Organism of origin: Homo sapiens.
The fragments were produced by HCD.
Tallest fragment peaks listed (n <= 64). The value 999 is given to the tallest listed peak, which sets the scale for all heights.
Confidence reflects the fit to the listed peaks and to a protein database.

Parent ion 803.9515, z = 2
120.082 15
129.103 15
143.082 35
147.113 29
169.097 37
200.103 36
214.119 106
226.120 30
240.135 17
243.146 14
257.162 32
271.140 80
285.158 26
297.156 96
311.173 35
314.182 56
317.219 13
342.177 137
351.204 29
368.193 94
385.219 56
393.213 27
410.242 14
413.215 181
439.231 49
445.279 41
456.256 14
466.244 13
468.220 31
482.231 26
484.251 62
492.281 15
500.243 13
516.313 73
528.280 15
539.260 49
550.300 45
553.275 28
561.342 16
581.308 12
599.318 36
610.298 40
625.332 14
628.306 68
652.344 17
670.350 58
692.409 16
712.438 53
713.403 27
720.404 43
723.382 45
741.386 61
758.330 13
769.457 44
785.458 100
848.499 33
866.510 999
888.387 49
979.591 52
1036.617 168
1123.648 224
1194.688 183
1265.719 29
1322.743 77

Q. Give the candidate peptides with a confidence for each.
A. AAAAGAASGLPGPVAQGLK (very strong, 99%)

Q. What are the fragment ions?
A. 129.103 [y(1)-H2O] | 143.082 [b(2)] | 147.113 [y(1)] | 200.103 [internal AQ] | 214.119 [b(3)] | 257.162 [a(4)] | 271.140 [internal AAAG] | 285.158 [b(4)] | 314.182 [a(5)] | 317.219 [y(3)] | 342.177 [b(5)] | 351.204 [internal PGPV] | 385.219 [a(6)] | 413.215 [b(6)] | 445.279 [y(4)] | 456.256 [a(7)] | 466.244 [b(7)-H2O] | 484.251 [b(7)] | 516.313 [y(5)] | 550.300 [internal PGPVAQ] | 553.275 [b(8)-H2O] | 610.298 [b(9)-H2O] | 628.306 [b(9)] | 712.438 [y(7)] | 723.382 [b(10)-H2O] | 741.386 [b(10)] | 769.457 [y(8)] | 866.510 [y(9)] | 979.591 [y(10)] | 1036.617 [y(11)] | 1123.648 [y(12)] | 1194.688 [y(13)] | 1265.719 [y(14)] | 1322.743 [y(15)]